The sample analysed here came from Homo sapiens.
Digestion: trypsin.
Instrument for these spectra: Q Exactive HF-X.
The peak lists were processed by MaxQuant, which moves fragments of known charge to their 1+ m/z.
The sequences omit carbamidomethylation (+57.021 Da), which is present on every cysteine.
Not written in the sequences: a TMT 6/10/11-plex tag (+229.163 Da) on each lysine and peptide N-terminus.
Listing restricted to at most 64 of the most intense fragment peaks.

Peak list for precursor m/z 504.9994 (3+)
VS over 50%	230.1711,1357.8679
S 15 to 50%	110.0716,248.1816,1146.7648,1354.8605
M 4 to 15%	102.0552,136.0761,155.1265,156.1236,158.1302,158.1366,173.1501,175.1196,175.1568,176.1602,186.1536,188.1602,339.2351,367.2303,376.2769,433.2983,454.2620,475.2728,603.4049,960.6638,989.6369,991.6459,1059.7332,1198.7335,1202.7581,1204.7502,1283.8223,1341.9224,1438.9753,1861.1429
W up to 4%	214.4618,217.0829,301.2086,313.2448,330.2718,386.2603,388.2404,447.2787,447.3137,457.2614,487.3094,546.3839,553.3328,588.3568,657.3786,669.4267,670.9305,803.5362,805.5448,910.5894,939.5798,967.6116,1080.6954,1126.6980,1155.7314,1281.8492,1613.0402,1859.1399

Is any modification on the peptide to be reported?
None.

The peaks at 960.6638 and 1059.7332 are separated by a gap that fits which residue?
The distance between the peaks is 99.0694, which fits the residue mass of valine (V), 99.0684.

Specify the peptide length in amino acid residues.
The peptide is 8 residues long.

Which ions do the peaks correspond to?
376.28,y1 +K
433.30,y2 +G
546.38,y3 +L
603.40,y4 +G
960.66,y5 +K
1059.73,y6 +V
1146.76,y7 +S
367.23,b1 +H
454.26,b2 +S
553.33,b3 +V
910.59,b4 +K
967.61,b5 +G
1080.70,b6 +L
339.24,a1
110.07,immonium H
230.17,intact tag

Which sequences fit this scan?
1) HSVKGLGK: high

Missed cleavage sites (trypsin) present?
n = 1; after K4.

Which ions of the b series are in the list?
b1, b2, b3, b4, b5 and b6.

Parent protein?
Poly [ADP-ribose] polymerase 1 (PARP1, P09874), residues 946 to 953.